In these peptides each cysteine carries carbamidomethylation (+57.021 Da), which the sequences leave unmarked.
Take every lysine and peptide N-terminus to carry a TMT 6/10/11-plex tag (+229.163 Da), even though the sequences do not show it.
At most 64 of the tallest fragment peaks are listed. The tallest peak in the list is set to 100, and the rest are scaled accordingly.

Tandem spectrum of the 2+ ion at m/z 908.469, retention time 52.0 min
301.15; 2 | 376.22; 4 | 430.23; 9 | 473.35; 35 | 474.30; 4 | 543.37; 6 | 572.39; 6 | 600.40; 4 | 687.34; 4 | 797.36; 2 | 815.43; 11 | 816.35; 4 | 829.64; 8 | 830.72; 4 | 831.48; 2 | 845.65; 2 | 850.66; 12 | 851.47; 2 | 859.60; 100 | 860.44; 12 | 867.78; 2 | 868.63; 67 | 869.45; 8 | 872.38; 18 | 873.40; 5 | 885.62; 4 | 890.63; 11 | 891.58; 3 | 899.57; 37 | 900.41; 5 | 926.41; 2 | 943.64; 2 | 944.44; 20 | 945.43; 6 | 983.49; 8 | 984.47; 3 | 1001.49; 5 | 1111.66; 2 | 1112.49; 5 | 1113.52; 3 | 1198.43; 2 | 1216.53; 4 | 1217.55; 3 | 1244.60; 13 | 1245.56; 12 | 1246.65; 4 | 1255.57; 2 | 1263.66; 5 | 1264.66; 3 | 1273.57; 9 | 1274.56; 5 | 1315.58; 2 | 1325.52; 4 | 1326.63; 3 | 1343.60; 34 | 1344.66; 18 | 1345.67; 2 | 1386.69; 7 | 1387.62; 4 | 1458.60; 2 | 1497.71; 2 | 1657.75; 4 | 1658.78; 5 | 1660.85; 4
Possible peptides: {"AELGSQEGY[Phospho]VPK": 0.99}
Theoretical neutral mass: 1814.9221 Da
Matched intensity: 49%
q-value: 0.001
Protein: GRB2-related adapter protein 2 (GRAP2, O75791)
Protein positions: 37-48
Organism: Homo sapiens
Residues whose order the peaks leave open: Q6-E7, G8-Y9
Fragment ions:
301.15; 2 [b1] | 376.22; 4 [y1] | 430.23; 9 [b2] | 473.35; 35 [y2] | 474.30; 4 [y2 isotope] | 543.37; 6 [b3] | 572.39; 6 [unassigned] | 600.40; 4 [b4] | 687.34; 4 [b5] | 797.36; 2 [unassigned] | 815.43; 11 [y4 or b6] | 816.35; 4 [unassigned] | 829.64; 8 [unassigned] | 830.72; 4 [unassigned] | 831.48; 2 [unassigned] | 845.65; 2 [unassigned] | 850.66; 12 [unassigned] | 851.47; 2 [unassigned] | 859.60; 100 [unassigned] | 860.44; 12 [unassigned] | 867.78; 2 [unassigned] | 868.63; 67 [unassigned] | 869.45; 8 [unassigned] | 872.38; 18 [y5] | 873.40; 5 [y5 isotope] | 885.62; 4 [unassigned] | 890.63; 11 [unassigned] | 891.58; 3 [unassigned] | 899.57; 37 [p-H2O 2+] | 900.41; 5 [unassigned] | 926.41; 2 [b7-H2O] | 943.64; 2 [unassigned] | 944.44; 20 [b7] | 945.43; 6 [b7 isotope] | 983.49; 8 [b8-H2O or y6-H2O] | 984.47; 3 [unassigned] | 1001.49; 5 [unassigned] | 1111.66; 2 [y7-H2O] | 1112.49; 5 [y7-NH3] | 1113.52; 3 [y7-NH3 isotope] | 1198.43; 2 [unassigned] | 1216.53; 4 [unassigned] | 1217.55; 3 [unassigned] | 1244.60; 13 [b9] | 1245.56; 12 [b9 isotope] | 1246.65; 4 [unassigned] | 1255.57; 2 [y9-H2O] | 1263.66; 5 [unassigned] | 1264.66; 3 [unassigned] | 1273.57; 9 [y9] | 1274.56; 5 [y9 isotope] | 1315.58; 2 [a10] | 1325.52; 4 [b10-H2O] | 1326.63; 3 [unassigned] | 1343.60; 34 [b10] | 1344.66; 18 [b10 isotope] | 1345.67; 2 [unassigned] | 1386.69; 7 [y10] | 1387.62; 4 [y10 isotope] | 1458.60; 2 [unassigned] | 1497.71; 2 [y11-H2O] | 1657.75; 4 [unassigned] | 1658.78; 5 [unassigned] | 1660.85; 4 [unassigned]

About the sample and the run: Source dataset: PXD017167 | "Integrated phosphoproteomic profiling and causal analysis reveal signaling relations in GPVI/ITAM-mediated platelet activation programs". Sample source (organism): Homo sapiens. Sample conditions: material: washed platelets; clinical group: healthy; extract: phosphotyrosine immunoaffinity enriched peptides. Protease used: trypsin. Acquisition: CID on Orbitrap Fusion ETD. Fragments were measured at unit resolution, so match them within 0.5 m/z.